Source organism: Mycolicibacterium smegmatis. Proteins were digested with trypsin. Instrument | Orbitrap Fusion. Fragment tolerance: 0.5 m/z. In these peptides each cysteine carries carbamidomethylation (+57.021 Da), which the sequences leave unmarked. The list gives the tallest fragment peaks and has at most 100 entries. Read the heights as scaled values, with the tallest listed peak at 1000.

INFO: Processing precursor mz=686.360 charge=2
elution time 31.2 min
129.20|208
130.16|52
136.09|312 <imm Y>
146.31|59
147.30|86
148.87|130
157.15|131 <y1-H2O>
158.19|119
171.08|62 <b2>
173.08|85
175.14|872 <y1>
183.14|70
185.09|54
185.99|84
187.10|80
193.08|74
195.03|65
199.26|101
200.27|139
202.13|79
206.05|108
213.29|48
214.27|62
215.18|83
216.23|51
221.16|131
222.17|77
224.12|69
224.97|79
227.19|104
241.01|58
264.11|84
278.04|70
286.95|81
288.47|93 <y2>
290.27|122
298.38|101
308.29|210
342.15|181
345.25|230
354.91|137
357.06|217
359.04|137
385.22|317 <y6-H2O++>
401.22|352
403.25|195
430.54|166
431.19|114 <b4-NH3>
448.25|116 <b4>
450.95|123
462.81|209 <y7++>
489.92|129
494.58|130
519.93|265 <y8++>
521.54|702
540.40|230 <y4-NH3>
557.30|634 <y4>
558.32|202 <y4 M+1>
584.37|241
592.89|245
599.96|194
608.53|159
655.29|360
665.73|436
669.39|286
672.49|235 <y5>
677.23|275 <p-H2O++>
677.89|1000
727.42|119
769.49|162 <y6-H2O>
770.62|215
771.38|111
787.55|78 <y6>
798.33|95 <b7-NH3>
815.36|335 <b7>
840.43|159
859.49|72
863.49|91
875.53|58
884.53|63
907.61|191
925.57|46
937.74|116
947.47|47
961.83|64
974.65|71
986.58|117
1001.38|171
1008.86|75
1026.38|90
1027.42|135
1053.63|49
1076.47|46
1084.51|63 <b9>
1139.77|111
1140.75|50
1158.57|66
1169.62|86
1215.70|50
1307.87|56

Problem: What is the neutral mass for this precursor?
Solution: Mass (neutral) 1370.705 Da, computed as (m/z − 1.00728) × 2.

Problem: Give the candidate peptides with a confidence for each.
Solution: LGYNHDDLRLR (0.99)

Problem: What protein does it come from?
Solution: Glutamine amidotransferase class-I (MSMEI_4116, I7FPD2), residues 206 to 216; it is shared, with other genes numbering 1.

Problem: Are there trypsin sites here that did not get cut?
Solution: The sequence shows 1: after R9.